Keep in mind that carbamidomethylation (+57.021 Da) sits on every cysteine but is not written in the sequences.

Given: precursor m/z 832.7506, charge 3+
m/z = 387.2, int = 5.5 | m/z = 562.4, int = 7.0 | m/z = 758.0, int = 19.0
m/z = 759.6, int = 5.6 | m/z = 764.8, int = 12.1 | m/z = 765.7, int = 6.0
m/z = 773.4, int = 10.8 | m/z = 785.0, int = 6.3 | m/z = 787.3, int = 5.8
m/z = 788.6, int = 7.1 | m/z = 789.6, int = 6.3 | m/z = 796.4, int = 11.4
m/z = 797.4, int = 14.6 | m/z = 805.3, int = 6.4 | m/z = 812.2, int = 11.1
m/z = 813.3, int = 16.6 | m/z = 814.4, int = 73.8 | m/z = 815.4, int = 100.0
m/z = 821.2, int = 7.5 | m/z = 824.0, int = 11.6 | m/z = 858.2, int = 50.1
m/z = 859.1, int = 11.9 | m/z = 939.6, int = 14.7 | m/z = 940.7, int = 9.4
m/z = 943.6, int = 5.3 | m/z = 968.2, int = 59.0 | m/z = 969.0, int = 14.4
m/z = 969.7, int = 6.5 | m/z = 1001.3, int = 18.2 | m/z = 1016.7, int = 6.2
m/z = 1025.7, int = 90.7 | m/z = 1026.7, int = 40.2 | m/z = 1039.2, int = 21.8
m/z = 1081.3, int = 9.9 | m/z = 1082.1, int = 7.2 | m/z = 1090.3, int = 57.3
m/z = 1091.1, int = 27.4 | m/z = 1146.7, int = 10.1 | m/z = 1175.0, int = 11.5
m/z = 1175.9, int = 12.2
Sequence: FGLEDGYSLTLEEVGLHFNVTR [0.99]
PTMs: none | Precursor error: -1.3 ppm | Intensity explained: 53% | Backbone bonds with an ion: 11 of 21 | Protein: RNA polymerase sigma factor RpoD (rpoD, P52323) | Location: 579-600
Assignments:
y6: 773.4
y6^2+: 387.2
y8: 943.6
y13^2+: 758.0
y14^2+: 814.4
y15^2+: 858.2
y16^2+: 939.6
y17^2+: 968.2
y18^2+: 1025.7
y19^2+: 1090.3
y20^2+: 1146.7
y20^3+: 764.8
y21^2+: 1175.0
b5: 562.4
y18-H2O^2+: 1016.7
y19-H2O^2+: 1081.3

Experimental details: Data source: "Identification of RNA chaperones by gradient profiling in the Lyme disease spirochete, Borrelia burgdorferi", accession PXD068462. This sample is of Borreliella burgdorferi origin. Conditions of this sample: run type: fraction series; strain: B31-5A4; material: cell lysate; medium: BSK-II medium; extract: glycerol gradient 10-40% fraction; fraction: fraction 5. The sample was digested using trypsin. Spectra from LTQ Orbitrap Velos, fragmentation method CID. Fragment tolerance: 0.5 m/z.